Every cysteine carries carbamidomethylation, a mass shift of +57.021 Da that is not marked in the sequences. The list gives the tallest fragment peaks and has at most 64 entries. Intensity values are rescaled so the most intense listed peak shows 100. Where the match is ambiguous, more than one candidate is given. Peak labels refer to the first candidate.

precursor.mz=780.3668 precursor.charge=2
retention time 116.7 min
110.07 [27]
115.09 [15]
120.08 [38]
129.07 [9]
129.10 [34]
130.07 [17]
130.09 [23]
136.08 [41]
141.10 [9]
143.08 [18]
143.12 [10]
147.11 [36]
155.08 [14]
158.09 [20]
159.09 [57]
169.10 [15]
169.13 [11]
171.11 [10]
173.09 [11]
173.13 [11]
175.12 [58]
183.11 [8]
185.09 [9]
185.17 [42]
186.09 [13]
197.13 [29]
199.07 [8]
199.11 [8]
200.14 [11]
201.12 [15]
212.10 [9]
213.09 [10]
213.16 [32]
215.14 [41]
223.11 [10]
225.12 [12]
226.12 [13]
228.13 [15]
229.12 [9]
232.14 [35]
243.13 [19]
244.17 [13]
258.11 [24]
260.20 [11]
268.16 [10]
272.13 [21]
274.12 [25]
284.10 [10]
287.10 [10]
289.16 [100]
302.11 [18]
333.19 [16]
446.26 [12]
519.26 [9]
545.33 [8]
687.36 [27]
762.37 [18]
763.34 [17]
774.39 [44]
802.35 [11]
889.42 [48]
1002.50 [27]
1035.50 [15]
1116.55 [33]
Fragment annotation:
ion	m/z
y1	175.12
y2	232.14
y3	333.19
y4	519.26
y6	687.36
y7	774.39
y8	889.42
y9	1002.50
y10	1116.55
b2	143.08
b3	258.11
y1-NH3	158.09
a2	115.09
immonium W	159.09
Top hit: AADWNLDSPAWTGR - 99%
Modified residues: none; Monoisotopic mass: 1558.7165 Da; Precursor error: +1.7 ppm; Matched intensity: 32%; Backbone bonds with an ion: 11 of 13; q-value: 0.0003; Organism: Caenorhabditis elegans; Precursor neutral mass: 1558.719 Da

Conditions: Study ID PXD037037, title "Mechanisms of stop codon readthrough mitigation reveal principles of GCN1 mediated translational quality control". The study's record names Caenorhabditis elegans and Homo sapiens. The peptides result from digestion with trypsin. The measurements used Q Exactive HF as the mass spectrometer and HCD for fragmentation.